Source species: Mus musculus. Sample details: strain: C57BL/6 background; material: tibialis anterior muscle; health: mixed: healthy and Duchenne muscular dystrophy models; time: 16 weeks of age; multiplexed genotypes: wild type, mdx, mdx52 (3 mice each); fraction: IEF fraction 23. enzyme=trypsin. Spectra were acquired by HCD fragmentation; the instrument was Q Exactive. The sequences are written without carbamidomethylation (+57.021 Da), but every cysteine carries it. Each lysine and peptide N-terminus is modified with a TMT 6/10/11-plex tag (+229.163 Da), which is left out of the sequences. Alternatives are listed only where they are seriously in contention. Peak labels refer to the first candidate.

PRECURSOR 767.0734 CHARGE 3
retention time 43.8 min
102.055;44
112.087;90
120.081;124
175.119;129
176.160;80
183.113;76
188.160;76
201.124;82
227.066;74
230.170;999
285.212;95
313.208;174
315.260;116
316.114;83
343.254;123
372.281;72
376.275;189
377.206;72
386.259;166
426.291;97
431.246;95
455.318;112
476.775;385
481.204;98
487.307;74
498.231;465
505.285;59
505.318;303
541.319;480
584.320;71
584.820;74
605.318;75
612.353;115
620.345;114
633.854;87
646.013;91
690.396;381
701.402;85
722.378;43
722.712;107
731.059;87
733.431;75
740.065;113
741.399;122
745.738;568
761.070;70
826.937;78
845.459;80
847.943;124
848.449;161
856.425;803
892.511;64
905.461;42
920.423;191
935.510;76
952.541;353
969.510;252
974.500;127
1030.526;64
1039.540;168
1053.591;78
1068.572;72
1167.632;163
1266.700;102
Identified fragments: cleaved tag 230.170; b(6)-CH4SO 856.425; precursor-CH4SO+++ 745.738; b(3)-CH4SO 541.319; y(4) 498.231; y(6)++ 476.775; y(10)++ 690.396; y(6) 952.541; b(7)-CH4SO 969.510; b(6) 920.423; y(8) 1167.632; y(13)++ M+1 848.449; y(1) 175.119; y(13)++ 847.943; b(5)-CH4SO 741.399; b(4)-CH4SO 612.353; y(9) 1266.700; y(4)-NH3 481.204; b(2)-CH4SO 426.291; R-NH3 immonium 112.087; y(9)++ 633.854; internal DAE 316.114; y(7) 1053.591; y(6)-NH3 935.510; b(3) 605.318; y(8)++ M+1 584.820; b(1) 377.206; b(8)-CH4SO 1068.572; y(8)++ 584.320; precursor-H2O+++ 761.070; E immonium 102.055; y(14)++ 905.461
Top hit: M[+15.9949]LDAEDIVNTPKPD[-18.0106]ER
Assignment confidence: moderate
Not ruled out: M[+15.9949]LDAEDIVNTPKPDE[-18.0106]R (very low)
The site of the modification is ambiguous.
Protein's organism: Mus musculus
Neutral mass: 2298.198 Da